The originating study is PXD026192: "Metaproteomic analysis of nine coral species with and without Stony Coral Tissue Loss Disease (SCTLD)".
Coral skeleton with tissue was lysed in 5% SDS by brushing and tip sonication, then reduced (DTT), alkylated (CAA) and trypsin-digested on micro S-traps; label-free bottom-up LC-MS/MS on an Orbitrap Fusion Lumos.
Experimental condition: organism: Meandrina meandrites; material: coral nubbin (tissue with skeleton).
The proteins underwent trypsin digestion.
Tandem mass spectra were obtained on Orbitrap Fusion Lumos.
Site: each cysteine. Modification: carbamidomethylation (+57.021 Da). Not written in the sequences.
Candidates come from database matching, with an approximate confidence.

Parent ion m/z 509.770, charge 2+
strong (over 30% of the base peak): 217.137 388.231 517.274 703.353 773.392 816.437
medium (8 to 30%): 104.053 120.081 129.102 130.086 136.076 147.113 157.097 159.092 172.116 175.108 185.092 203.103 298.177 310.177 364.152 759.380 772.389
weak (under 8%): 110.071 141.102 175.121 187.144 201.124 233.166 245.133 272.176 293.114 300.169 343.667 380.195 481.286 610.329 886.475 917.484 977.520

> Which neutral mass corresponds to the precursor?
From (m/z − 1.00728) × 2 we get 1017.525 Da.

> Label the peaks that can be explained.
129.102 is internal-GV-CO; 157.097 is internal-GV; 159.092 is immonium W; 175.108 is a2; 175.121 is y1; 185.092 is b2-H2O; 203.103 is b2; 272.176 is internal-LW-CO; 298.177 is b3-H2O; 300.169 is internal-LW; 343.667 is y6-NH3(2+); 388.231 is y4; 517.274 is y5; 703.353 is y6; 816.437 is y7; 917.484 is y8

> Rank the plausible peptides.
TTLWEGGVR
Match probability: 0.99

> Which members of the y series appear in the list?
y1, y4, y5, y6, y7 and y8.

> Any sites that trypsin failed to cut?
Zero missed sites.